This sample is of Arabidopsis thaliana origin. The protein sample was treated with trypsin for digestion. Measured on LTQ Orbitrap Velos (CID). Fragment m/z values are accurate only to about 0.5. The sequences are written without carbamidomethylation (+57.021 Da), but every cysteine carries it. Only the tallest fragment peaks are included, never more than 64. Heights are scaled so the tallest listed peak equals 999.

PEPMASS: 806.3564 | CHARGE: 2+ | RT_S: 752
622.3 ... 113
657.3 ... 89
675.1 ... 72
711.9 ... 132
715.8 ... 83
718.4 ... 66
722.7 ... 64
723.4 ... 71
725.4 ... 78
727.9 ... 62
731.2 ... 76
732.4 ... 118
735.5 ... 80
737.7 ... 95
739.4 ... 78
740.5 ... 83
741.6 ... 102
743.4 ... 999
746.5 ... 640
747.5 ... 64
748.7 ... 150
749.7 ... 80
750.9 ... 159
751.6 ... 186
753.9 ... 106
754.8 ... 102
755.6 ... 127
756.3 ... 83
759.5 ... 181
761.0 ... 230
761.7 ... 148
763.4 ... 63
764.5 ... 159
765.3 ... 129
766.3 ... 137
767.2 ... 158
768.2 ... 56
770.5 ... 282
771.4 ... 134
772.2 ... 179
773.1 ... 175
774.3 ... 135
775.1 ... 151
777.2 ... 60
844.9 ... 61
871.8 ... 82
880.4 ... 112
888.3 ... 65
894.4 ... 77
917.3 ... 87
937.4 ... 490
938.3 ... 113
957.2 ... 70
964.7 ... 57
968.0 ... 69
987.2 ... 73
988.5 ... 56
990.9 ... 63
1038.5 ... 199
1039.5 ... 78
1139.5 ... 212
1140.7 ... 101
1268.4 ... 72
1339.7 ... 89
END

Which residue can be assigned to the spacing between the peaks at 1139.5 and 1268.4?
The two peaks differ by 128.9; this matches glutamate (E), residue mass 129.0.

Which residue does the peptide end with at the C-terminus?
Lysine (K).

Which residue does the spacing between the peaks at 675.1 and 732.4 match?
gap=57.3; residue=glycine (G); residue mass=57.0

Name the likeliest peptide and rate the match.
GSQAETTGEEDTSATK
Confidence: 99%

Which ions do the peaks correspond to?
| m/z | ion |
|---|---|
| 622.3 | y6 |
| 751.6 | y7 |
| 880.4 | y8 |
| 937.4 | y9 |
| 1038.5 | y10 |
| 1139.5 | y11 |
| 1268.4 | y12 |
| 1339.7 | y13 |
| 675.1 | b7 |
| 732.4 | b8 |
| 657.3 | b7-H2O |
| 938.3 | y9 iso1 |
| 1039.5 | y10 iso1 |
| 1140.7 | y11 iso1 |